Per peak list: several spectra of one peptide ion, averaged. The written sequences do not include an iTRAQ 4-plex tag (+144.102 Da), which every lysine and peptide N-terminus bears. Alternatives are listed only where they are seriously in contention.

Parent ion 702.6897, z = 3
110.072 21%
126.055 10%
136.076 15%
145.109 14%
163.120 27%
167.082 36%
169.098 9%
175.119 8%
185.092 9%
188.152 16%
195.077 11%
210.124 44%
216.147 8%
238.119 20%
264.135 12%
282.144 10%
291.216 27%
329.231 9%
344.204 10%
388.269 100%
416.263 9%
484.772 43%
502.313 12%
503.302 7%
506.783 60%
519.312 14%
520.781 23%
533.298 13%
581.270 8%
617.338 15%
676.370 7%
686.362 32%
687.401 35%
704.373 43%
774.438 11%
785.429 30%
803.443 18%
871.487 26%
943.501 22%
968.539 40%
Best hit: ALSSGGSVAS(+79.97)PPPSPAMPK, probability 99%
Intensity explained: 71% | Source protein: GRB10-interacting GYF protein 1 (Gigyf1, Q99MR1) | Position in protein: 15-33 | Taxon: Mus musculus | Order taken from the database: A9-S10, P15-A16
Annotation: intact tag = 145.109; PS-H2O internal = 167.082; PA internal = 169.098; PS internal = 185.092; a(1) = 188.152; b(1) = 216.147; PPS-H2O internal = 264.135; PPS internal = 282.144; y(1) = 291.216; b(2) = 329.231; y(5)^2 = 344.204; y(2) = 388.269; b(3) = 416.263; y(8)^2 = 484.772; b(4) = 503.302; y(3) = 519.312; y(9)^2 = 533.298; PPSPAM internal = 581.270; b(6) = 617.338; a(7) = 676.370; b(7)-H2O = 686.362; y(5) = 687.401; b(7) = 704.373; y(6) = 774.438; b(8)-H2O = 785.429; b(8) = 803.443; y(7) = 871.487; b(10)-H3PO4 = 943.501; y(8) = 968.539

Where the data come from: Sample origin: Mus musculus. Fragment ions were generated by HCD.